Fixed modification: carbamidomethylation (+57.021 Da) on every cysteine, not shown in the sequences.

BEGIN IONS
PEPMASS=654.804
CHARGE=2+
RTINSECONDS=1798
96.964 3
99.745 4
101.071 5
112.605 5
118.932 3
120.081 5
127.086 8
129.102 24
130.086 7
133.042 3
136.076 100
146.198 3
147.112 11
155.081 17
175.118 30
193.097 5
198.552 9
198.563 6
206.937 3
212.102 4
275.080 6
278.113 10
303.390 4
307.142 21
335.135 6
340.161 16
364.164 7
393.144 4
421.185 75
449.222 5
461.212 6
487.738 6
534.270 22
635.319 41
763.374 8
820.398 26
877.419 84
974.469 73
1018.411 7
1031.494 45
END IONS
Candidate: GGYGPGGQTIGGCK
Reliability: confident
Also possible: n/a
Formula: C54H85N17O19S; Calculated monoisotopic mass: 1307.5928 Da; Matched intensity: 86%; Backbone bonds with an ion: 11 of 13; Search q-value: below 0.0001; Protein match: CCHC-type domain-containing protein (A0A3Q0KQC0); Protein positions: 76-89; Protein's organism: Schistosoma mansoni; Measured neutral mass: 1307.593 Da; Residues the ladder does not order: G1-Y3
Interpreted peaks:
- immonium Q, 101.071
- internal GP-CO, 127.086
- y1-H2O, 129.102
- y1-NH3, 130.086
- immonium C(cam), 133.042
- immonium Y, 136.076
- y1, 147.112
- internal GP, 155.081
- internal GPG, 212.102
- internal GGC, 275.080
- b3, 278.113
- y2, 307.142
- b4, 335.135
- internal PGGQ, 340.161
- y3, 364.164
- y4, 421.185
- y10++, 487.738
- y5, 534.270
- y6, 635.319
- y7, 763.374
- y8, 820.398
- y9, 877.419
- y10, 974.469
- y11, 1031.494

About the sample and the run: Source organism: Schistosoma mansoni. The sample: material: esophageal fragment of adult worm; time: adult, 45 days after mouse infection. The digest was prepared with trypsin. The peptides were measured on Q Exactive HF.